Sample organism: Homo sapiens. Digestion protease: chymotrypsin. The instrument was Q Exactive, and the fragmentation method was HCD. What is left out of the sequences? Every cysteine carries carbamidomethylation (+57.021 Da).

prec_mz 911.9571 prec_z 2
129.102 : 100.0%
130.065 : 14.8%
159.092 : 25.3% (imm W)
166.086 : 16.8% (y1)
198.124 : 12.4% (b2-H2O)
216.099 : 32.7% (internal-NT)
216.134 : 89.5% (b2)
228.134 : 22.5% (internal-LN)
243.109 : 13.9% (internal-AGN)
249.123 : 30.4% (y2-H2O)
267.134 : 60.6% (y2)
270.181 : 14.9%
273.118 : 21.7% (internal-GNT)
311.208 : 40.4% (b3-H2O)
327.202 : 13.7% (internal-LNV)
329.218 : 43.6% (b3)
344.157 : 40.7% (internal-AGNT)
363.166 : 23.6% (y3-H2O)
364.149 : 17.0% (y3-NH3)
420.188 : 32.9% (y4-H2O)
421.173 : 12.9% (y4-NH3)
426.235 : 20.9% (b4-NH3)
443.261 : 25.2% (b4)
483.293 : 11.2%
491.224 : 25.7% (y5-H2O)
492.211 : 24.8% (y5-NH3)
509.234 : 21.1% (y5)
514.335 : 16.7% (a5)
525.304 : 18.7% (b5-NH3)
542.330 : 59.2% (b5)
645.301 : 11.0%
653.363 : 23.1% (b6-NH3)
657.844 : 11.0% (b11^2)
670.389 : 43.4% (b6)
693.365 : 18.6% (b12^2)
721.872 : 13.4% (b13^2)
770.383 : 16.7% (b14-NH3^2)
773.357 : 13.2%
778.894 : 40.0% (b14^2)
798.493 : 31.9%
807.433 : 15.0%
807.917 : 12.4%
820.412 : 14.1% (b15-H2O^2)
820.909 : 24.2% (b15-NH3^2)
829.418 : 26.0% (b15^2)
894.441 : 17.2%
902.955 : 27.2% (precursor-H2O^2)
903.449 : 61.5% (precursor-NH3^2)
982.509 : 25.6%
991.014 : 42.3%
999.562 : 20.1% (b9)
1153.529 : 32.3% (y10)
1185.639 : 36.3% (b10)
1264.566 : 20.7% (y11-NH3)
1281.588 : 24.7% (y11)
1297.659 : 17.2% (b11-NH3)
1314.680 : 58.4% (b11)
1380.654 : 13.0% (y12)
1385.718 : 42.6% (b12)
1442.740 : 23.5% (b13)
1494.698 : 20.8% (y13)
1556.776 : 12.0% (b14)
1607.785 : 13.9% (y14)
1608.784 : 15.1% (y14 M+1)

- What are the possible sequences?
  SKLNVQKSNWEAGNTF - 0.99

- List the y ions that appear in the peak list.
  y1, y2, y5, y10, y11, y12, y13 and y14.

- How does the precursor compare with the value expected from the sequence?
  The expected m/z is 911.9578, making the error -0.7 ppm.

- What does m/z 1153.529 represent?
  mz=1153.529; ion=y10; description=the last 10 residues (KSNWEAGNTF), charge 1+

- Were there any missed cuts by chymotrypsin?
  Missed after L3 and W10; count 2.